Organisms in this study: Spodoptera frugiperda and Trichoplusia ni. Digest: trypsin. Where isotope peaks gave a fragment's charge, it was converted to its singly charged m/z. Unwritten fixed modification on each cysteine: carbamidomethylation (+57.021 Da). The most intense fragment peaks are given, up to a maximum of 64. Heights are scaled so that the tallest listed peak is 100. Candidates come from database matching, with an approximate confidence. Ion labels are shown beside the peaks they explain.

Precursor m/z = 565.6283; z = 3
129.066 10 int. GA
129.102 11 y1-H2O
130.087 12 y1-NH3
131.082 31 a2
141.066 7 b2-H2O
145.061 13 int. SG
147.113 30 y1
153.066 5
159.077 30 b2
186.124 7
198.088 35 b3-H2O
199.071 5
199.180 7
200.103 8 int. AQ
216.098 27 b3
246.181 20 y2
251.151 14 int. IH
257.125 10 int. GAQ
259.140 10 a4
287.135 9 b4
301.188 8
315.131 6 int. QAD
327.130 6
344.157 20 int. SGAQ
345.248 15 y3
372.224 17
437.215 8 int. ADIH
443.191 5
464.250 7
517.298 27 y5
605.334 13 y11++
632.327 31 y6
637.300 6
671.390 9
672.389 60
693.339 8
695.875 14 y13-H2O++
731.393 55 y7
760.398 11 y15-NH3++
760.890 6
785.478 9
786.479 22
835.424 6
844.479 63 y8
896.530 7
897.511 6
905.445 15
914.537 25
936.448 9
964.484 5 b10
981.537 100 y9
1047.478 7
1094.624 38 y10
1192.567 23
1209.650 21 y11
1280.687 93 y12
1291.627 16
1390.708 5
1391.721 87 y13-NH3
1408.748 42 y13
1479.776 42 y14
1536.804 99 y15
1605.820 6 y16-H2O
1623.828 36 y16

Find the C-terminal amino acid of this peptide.
K, lysine.

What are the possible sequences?
ASGAQADIHLVDGDVVK
Assignment confidence: 99%
Lower-ranked matches: nothing close

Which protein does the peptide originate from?
Persulfide dioxygenase ETHE1, mitochondrial (LOC113495810, A0A7E5VQF9, Trichoplusia ni), residues 121 to 137.

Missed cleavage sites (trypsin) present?
No.

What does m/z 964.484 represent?
That's b10 at m/z 964.484, in other words the first 10 residues (ASGAQADIHL), charge 1+.

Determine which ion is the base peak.
For m/z 981.537, the assignment is y9: the last 9 residues (HLVDGDVVK), charge 1+.